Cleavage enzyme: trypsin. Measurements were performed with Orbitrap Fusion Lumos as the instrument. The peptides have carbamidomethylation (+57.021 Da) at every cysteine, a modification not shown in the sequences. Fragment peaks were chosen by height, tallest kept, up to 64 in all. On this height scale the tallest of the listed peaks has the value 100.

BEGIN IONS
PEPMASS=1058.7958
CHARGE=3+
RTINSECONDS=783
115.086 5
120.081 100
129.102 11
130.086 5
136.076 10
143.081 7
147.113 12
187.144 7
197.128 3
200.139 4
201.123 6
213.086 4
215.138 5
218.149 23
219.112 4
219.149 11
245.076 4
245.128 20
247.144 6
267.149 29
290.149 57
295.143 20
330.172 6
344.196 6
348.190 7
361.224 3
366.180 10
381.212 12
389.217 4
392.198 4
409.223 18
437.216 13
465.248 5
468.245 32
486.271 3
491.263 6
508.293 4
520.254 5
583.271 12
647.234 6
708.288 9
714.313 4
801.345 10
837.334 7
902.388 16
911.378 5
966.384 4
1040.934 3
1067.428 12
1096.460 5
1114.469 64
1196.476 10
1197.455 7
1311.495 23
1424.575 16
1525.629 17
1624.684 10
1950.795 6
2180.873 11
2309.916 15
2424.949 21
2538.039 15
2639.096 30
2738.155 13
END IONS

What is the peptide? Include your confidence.
AAFFVTLDETEEGYRSEDPDTSMDSYAK (0.99)

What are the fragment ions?
mz,ion
115.086,a2+
120.081,immonium F
129.102,y1-H2O+
130.086,y1-NH3+
136.076,immonium Y
143.081,b2+
147.113,y1+
187.144,TL-CO internal
197.128,TL-H2O internal
200.139,y2-H2O+
201.123,y2-NH3+
213.086,DP internal
215.138,TL internal
218.149,y2+
219.112,AF internal
219.149,FV-CO internal
245.076,DE internal
247.144,FV internal
267.149,FF-CO internal
290.149,b3+
295.143,FF internal
348.190,FVT internal
366.180,AFF internal
381.212,y3+
409.223,a4+
437.216,b4+
465.248,AFFV internal
468.245,y4+
583.271,y5+
647.234,PDTSMD internal
714.313,y6+
801.345,y7+
902.388,y8+
911.378,y16++
1096.460,y10-H2O+
1114.469,y10+
1950.795,y17+
2180.873,y19+
2309.916,y20+
2424.949,y21+
2538.039,y22+
2639.096,y23+
2738.155,y24+

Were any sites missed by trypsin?
The chain stayed uncut after R15, which makes 1.

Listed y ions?
y1, y2, y3, y4, y5, y6, y7, y8, y10, y16, y17, y19, y20, y21, y22, y23 and y24.

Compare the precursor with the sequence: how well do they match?
theoretical_mz=1058.7959; error=-0.1 ppm.

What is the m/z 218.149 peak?
The peak at m/z 218.149 is assigned to y2+, which represents the last 2 residues (AK), charge 1+.